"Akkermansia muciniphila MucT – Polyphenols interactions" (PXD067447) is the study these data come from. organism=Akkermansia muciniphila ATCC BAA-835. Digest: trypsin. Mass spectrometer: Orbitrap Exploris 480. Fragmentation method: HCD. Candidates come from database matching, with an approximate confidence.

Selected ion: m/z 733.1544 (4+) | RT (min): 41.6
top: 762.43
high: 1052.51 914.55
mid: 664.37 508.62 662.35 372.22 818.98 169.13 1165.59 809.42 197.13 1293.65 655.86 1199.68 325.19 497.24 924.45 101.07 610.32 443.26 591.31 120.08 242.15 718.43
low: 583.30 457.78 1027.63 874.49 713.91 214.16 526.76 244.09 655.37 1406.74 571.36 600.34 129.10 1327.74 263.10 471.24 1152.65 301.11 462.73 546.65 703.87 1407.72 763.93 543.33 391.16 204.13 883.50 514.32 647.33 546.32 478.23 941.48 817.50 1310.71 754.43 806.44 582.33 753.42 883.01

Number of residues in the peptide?
27 residues.

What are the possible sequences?
KGYELAFDQLQLPVQGDLPVFKAPAGK
Probability correct: 99%

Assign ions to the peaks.
101.07	Imm-Q
120.08	Imm-F
129.10	y1-18
169.13	int PV-28
197.13	int PV
204.13	y2
214.16	int QL-28
242.15	int QL
244.09	int DQ
263.10	int FD
301.11	int QGD
325.19	int PVQ
372.22	y4
391.16	int FDQ
443.26	y5
457.78	y9^2+
462.73	b8^2+
478.23	b4
497.24	int PVQGD
508.62	y15^3+
514.32	y10^2+
526.76	b9^2+
543.33	int PVFKA
546.32	y16^3+
546.65	y16^3+ M+1
571.36	y6
583.30	b10^2+
591.31	b5
600.34	y12^2+
610.32	int PVQGDL
647.33	b11^2+
655.37	y13-18^2+
655.86	y13-17^2+
662.35	b6
664.37	y13^2+
703.87	b12^2+
713.91	y14^2+
718.43	y7
753.42	y15-18^2+
762.43	y15^2+
809.42	b7
818.98	y16^2+
874.49	y17-17^2+
883.01	y17^2+
914.55	y9
924.45	b8
1027.63	y10
1052.51	b9
1165.59	b10
1199.68	y12
1293.65	b11
1310.71	y13-17
1327.74	y13
1406.74	b12

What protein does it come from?
beta-galactosidase (Amuc_0824, B2UQC2), residues 768 to 794.